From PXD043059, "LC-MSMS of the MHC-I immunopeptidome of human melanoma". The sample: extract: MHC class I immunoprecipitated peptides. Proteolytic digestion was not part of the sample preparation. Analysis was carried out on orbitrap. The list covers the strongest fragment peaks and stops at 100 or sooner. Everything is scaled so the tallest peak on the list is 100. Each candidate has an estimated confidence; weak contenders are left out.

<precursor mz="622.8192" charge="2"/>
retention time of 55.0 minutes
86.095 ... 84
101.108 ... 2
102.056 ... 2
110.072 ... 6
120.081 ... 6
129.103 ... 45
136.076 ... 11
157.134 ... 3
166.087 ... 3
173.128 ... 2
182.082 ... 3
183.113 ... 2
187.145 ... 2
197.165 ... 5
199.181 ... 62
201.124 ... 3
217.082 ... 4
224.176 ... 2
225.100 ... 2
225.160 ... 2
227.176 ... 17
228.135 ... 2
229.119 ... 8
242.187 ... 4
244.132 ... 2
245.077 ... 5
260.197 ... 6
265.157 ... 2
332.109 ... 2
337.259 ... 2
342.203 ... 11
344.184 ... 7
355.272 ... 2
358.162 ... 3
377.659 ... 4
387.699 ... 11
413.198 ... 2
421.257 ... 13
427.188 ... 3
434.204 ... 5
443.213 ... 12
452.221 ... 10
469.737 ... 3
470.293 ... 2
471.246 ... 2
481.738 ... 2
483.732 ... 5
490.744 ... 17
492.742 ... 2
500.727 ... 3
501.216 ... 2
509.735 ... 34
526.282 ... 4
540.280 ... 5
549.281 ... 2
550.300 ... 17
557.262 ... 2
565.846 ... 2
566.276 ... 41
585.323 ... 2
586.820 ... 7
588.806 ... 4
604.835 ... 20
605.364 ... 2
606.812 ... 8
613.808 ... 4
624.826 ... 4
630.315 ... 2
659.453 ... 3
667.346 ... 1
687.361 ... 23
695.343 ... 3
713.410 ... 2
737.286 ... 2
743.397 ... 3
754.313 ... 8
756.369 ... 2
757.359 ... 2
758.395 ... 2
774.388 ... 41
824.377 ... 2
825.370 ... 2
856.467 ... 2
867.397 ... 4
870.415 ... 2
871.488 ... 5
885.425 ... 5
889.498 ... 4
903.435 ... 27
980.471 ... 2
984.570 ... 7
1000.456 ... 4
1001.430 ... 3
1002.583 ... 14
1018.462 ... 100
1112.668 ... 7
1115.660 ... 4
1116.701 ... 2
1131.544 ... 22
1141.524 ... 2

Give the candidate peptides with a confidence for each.
ILDESHERVF
Confidence: high, 99%

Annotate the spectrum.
[(86.095, "imm(L/I)"), (102.056, "imm(E)"), (110.072, "imm(H)"), (120.081, "imm(F)"), (166.087, "y1"), (199.181, "a2"), (201.124, "internal LD-CO"), (217.082, "internal ES"), (225.100, "internal SH"), (227.176, "b2"), (229.119, "internal LD"), (245.077, "internal DE"), (265.157, "y2"), (332.109, "internal DES"), (342.203, "b3"), (344.184, "y5++"), (358.162, "internal LDE"), (387.699, "y6++"), (421.257, "y3"), (443.213, "y7-H2O++"), (452.221, "y7++"), (471.246, "b4"), (481.738, "b8-H2O++"), (490.744, "b8++"), (500.727, "y8-H2O++"), (509.735, "y8++"), (540.280, "b9++"), (550.300, "y4"), (566.276, "y9++"), (613.808, "precursor-H2O++"), (667.346, "a6"), (687.361, "y5"), (695.343, "b6"), (757.359, "y6-NH3"), (774.388, "y6"), (824.377, "b7"), (885.425, "y7-H2O"), (903.435, "y7"), (1000.456, "y8-H2O"), (1001.430, "y8-NH3"), (1018.462, "y8"), (1131.544, "y9")]

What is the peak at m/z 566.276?
You are looking at y9++ at m/z 566.276, which corresponds to the last 9 residues (LDESHERVF), charge 2+.